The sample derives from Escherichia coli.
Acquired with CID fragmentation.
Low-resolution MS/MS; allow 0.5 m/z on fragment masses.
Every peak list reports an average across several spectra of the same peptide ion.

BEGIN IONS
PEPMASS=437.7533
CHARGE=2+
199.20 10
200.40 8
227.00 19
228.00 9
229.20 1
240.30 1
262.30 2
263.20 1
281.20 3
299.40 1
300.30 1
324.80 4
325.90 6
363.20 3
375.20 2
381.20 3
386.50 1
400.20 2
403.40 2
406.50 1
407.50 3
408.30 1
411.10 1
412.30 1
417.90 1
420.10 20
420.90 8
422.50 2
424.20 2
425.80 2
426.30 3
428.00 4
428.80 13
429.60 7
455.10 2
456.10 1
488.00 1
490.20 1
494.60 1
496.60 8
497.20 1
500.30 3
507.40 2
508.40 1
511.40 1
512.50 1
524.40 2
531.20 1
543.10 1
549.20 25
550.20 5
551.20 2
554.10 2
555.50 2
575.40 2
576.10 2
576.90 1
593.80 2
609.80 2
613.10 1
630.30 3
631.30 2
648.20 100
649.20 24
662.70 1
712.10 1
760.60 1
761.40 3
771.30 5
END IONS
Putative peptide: ILVEGTSR (almost certain, 99%)
Modifications: none | Formula: C37H67N11O13 | Monoisotopic mass: 873.4920 Da | Matched intensity: 65% | From protein: tRNA-2-methylthio-N(6)-dimethylallyladenosine synthase (miaB, P0AEI1) | Protein positions: 387-394 | Taxon: Escherichia coli | Residues whose order the peaks leave open: T6-R8
Peak identities: 363.20 -> y3+ | 420.10 -> y4+ | 549.20 -> y5+ | 648.20 -> y6+ | 324.80 -> y6++ | 761.40 -> y7+ | 381.20 -> y7++ | 227.00 -> b2+ | 455.10 -> b4+ | 630.30 -> y6-H2O+ | 199.20 -> a2+ | 428.80 -> prec-H2O++ | 550.20 -> y5+ isotope | 631.30 -> y6-H2O+ isotope | 649.20 -> y6+ isotope